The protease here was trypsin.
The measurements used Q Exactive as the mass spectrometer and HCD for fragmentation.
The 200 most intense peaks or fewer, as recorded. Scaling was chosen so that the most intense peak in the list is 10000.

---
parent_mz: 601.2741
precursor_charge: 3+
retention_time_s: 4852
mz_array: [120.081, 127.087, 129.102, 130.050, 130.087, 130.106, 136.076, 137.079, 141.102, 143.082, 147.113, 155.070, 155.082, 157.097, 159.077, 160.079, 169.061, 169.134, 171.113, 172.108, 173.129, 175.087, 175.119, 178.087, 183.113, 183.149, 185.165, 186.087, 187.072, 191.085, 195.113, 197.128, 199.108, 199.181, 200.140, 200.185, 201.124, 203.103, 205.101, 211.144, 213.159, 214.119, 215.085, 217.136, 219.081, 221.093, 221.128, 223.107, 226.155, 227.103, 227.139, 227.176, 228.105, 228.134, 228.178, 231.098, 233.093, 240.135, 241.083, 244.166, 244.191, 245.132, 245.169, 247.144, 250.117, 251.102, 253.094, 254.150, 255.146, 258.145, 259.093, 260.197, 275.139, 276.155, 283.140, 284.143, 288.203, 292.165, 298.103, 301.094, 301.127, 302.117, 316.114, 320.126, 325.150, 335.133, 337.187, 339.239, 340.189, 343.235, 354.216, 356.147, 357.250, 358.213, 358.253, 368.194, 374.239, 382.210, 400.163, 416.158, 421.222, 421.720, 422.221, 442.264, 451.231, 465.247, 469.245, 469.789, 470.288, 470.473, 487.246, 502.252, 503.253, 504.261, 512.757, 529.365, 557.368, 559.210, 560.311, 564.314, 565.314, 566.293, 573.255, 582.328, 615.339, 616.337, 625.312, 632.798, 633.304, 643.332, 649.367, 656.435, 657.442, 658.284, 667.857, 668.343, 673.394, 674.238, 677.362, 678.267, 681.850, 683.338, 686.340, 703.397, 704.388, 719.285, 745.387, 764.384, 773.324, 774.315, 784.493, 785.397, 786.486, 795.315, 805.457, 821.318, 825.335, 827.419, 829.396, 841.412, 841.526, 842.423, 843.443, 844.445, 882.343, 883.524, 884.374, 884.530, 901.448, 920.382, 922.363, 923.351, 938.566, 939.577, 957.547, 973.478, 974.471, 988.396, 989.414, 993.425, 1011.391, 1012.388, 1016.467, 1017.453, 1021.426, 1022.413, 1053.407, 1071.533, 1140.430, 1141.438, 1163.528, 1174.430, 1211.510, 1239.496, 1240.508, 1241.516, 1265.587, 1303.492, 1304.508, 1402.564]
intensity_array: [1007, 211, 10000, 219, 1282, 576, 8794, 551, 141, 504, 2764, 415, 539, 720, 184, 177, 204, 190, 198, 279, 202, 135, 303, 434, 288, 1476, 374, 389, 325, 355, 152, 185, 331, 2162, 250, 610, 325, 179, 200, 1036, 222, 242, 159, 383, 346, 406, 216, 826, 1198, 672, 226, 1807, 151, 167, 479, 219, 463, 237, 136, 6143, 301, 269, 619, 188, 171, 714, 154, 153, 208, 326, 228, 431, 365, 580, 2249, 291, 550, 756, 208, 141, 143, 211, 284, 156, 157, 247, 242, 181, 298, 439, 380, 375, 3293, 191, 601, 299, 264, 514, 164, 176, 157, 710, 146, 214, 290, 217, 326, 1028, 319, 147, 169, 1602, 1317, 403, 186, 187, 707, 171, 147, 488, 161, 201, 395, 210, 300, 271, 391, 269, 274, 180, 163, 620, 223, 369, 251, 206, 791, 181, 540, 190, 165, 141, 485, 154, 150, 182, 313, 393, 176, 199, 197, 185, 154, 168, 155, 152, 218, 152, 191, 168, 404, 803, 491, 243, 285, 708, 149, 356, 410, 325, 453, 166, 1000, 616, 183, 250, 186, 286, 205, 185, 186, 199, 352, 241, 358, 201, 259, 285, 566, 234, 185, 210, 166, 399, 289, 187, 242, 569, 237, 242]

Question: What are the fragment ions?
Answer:
147.113  y1
244.166  y2
343.235  y3
764.384  y6
901.448  y7
1016.467  y8
1163.528  y9
632.798  y10²⁺
157.097  b2
130.087  y1-NH3
226.155  y2-H2O
227.139  y2-NH3
129.102  a2
292.165  a3
169.134  int(VP-CO)
191.085  int(SM-CO)
197.128  int(VP)
219.081  int(SM)
223.107  int(YS-CO)
231.098  int(EE-CO)
233.093  int(YS-H2O)
241.083  int(EE-H2O)
251.102  int(YS)
253.094  int(DH)
259.093  int(EE)
301.127  int(HY)
302.117  int(SMT-H2O)
320.126  int(SMT)
400.163  int(FDH)
416.158  int(DHY)
120.081  Imm-F
136.076  Imm-Y
130.106  a2 M+1
137.079  Imm-Y M+1
245.169  y2 M+1
633.304  y10²⁺ M+1

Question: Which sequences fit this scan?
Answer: GVYSMTFDHYEEVPK
Confidence in the match: secure, 99%

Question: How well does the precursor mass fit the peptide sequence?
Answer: Using the theoretical m/z of 601.2749, one obtains an error of -1.3 ppm.

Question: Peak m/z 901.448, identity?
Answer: The ion at m/z 901.448 is y7, corresponding to the last 7 residues (HYEEVPK), charge 1+.

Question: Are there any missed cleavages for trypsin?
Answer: There are none.